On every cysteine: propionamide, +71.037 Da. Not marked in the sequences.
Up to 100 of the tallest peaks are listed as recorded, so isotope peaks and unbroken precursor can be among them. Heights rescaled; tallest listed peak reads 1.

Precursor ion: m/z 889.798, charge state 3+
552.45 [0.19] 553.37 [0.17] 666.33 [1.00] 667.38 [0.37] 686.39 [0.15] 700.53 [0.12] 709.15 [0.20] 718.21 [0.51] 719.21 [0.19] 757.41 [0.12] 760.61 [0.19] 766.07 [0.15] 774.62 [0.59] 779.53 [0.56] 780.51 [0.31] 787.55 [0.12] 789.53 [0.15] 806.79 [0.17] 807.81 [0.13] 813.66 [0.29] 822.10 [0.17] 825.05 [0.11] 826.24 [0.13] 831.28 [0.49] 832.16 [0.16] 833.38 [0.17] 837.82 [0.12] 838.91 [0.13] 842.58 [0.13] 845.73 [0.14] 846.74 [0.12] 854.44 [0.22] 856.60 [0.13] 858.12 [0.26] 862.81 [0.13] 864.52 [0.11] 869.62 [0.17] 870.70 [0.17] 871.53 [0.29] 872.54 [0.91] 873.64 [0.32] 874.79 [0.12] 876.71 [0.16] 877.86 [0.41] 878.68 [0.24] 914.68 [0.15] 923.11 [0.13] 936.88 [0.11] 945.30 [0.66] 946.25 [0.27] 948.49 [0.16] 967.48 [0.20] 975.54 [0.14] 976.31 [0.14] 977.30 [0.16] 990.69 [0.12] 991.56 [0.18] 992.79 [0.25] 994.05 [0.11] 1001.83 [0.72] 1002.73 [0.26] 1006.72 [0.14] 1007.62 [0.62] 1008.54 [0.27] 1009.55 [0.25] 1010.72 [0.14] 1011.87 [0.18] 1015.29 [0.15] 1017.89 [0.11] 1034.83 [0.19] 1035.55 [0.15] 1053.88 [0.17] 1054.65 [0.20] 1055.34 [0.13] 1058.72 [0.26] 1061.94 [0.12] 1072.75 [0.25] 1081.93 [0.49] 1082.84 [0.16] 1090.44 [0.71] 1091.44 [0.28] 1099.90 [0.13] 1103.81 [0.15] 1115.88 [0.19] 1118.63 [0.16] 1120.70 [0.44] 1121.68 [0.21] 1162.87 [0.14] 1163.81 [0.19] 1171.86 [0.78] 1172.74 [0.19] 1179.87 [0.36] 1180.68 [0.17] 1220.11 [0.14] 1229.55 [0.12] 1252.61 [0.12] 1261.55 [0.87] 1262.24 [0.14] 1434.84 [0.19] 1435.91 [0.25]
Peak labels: 552.45 y4, 666.33 y5, 779.53 y6, 1007.62 y8, 1120.70 y9, 789.53 y13 2+, 838.91 y14 2+, 975.54 y17 2+, 1171.86 y21 2+, 991.56 b10, 1434.84 b14, 718.21 b14 2+, 774.62 b15 2+, 831.28 b16 2+, 945.30 b18 2+, 1001.83 b19 2+, 1058.72 b20 2+, 1115.88 b21 2+, 1179.87 b22 2+, 1261.55 b23 2+, 1090.44 y20 2+ or b11, 667.38 y5 isotope, 780.51 y6 isotope, 1008.54 y8 isotope, 1121.68 y9 isotope
Call: VLLYGTASADVTQDIIDLLNNQYK, 99%
Modified residues: none | Chemical formula: C119H191N29O40 | Monoisotopic mass: 2666.3803 Da | Explained intensity: 44% | Backbone bonds with an ion: 13 of 23 | Measured neutral mass: 2666.372 Da | Order taken from the database: V1-L3, Y4-A7, S8-D10, T12-D14, D17-L18

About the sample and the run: Recorded for this sample: run type: fraction series; organism: Methanosaeta and Candidatus Velamenicoccus archaeovorus (enrichment culture); material: cells; medium: methanogenic medium with limonene as carbon source; fraction: gel slice 10. Proteolysis was carried out with trypsin. Instrument used: LTQ Orbitrap Velos. Fragmentation used: CID. Expect fragment mass errors of up to 0.5 m/z.